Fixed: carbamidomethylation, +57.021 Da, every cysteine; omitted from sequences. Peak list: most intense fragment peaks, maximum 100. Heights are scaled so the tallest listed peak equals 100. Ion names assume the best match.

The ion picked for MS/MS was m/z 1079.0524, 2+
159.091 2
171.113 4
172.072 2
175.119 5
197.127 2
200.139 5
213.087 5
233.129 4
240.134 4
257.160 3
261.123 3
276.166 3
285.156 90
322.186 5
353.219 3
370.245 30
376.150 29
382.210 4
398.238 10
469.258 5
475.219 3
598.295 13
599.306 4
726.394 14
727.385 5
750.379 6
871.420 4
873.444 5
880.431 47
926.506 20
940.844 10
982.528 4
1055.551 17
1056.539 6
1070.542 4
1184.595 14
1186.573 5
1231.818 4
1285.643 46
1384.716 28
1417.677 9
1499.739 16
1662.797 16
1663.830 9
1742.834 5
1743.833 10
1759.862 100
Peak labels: b2 171.113 | internal GN 172.072 | y1 175.119 | internal PY-CO 233.129 | a3 257.160 | internal PY 261.123 | b3 285.156 | y2 322.186 | a4 370.245 | internal PYD 376.150 | internal GNLP 382.210 | b4 398.238 | y3 469.258 | internal PYDV 475.219 | y4 598.295 | y5 726.394 | y12^2+ 750.379 | y14-H2O^2+ 871.420 | y14^2+ 880.431 | y7 926.506 | y8 1055.551 | precursor-NH3^2+ 1070.542 | y9 1184.595 | y10 1285.643 | y11 1384.716 | y12 1499.739 | y13 1662.797 | y14-NH3 1742.834 | y14 1759.862
Top candidate: LGNLPYDVTEESIKEFFR 0.99
Modifications: none | Calculated monoisotopic mass: 2156.0790 Da | Mass error: +5.2 ppm | Backbone bonds with an ion: 15 of 17 | Protein: Eukaryotic translation initiation factor 4B (EIF4B, P23588) | Location: 100-117 | Protein's organism: Homo sapiens | Precursor neutral mass: 2156.090 Da | Peptide ends: one end was not made by the enzyme

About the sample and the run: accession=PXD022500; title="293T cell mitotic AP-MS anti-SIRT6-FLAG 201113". Origin (species): Homo sapiens. The study asks how SIRT6 and the anaphase-promoting complex (APC/C) regulate each other during mitosis. HEK293T cells stably expressing FLAG-tagged SIRT6 or an empty vector were arrested in mitosis with paclitaxel, and anti-FLAG immunoprecipitates were analysed by affinity purification mass spectrometry to find SIRT6 interaction partners. Sample conditions: strain: HEK293T; material: cells; treatment: paclitaxel (mitotic arrest); time: mitosis; medium: DMEM with 10% fetal bovine serum; extract: anti-FLAG immunoprecipitation, in-gel digest. Digestion was done with trypsin. The fragmentation method was HCD, and the measurements were made on Q Exactive HF.